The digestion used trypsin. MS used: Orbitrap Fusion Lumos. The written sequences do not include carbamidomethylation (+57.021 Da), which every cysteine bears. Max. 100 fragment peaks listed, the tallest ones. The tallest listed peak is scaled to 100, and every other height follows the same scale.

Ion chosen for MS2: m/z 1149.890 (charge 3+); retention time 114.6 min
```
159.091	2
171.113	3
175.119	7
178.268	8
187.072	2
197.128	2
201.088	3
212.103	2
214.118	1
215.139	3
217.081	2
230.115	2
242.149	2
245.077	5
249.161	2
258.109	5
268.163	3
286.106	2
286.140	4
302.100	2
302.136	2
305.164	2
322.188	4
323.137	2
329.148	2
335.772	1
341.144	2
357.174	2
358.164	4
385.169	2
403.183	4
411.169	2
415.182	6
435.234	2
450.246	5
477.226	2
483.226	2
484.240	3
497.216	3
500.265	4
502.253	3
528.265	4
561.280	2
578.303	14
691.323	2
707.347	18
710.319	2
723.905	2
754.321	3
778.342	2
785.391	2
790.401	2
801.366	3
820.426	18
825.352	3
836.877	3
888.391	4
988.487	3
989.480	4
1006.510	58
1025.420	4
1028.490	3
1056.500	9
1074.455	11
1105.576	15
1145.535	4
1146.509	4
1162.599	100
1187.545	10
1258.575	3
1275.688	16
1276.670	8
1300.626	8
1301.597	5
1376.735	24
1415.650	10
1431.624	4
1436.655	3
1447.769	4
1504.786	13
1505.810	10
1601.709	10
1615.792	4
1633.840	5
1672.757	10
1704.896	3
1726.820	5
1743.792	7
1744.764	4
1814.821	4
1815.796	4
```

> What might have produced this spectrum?
GIDEIYVEHMLDGEAAAEGATLGVWIEQQFR
Assignment confidence: high, 99%
Could also be: none

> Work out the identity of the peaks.
| m/z | ion |
|---|---|
| 159.09 | imm. W |
| 171.11 | b2 |
| 175.12 | y1 |
| 187.07 | int. GE |
| 197.13 | int. TL-H2O |
| 201.09 | int. EA |
| 212.10 | int. GAT-H2O |
| 214.12 | int. AAA |
| 215.14 | int. TL |
| 217.08 | int. DE-CO |
| 230.12 | int. GAT |
| 245.08 | int. DE |
| 258.11 | int. EQ |
| 286.14 | b3 |
| 302.10 | int. DGE |
| 305.16 | y2-NH3 |
| 322.19 | y2 |
| 329.15 | int. GEAA |
| 358.16 | int. IDE |
| 415.18 | b4 |
| 450.25 | y3 |
| 497.22 | int. VEHM |
| 528.27 | b5 |
| 561.28 | y4-NH3 |
| 578.30 | y4 |
| 691.32 | b6 |
| 707.35 | y5 |
| 790.40 | b7 |
| 801.37 | b14^2 |
| 820.43 | y6 |
| 836.88 | b15^2 |
| 988.49 | y18^2 |
| 989.48 | y7-NH3 |
| 1006.51 | y7 |
| 1056.50 | b9 |
| 1105.58 | y8 |
| 1162.60 | y9 |
| 1187.55 | b10 |
| 1275.69 | y10 |
| 1300.63 | b11 |
| 1376.74 | y11 |
| 1415.65 | b12 |
| 1447.77 | y12 |
| 1504.79 | y13 |
| 1601.71 | b14 |
| 1633.84 | y14 |
| 1672.76 | b15 |
| 1704.90 | y15 |
| 1743.79 | b16 |
| 1814.82 | b17 |

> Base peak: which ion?
The peak at m/z 1162.599 is y9: the last 9 residues (GVWIEQQFR), charge 1+.

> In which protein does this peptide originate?
Cytosol aminopeptidase domain-containing protein (g.27273, A0A1B6GLC1, Cuerna arida), residues 47 to 77.

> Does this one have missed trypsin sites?
No.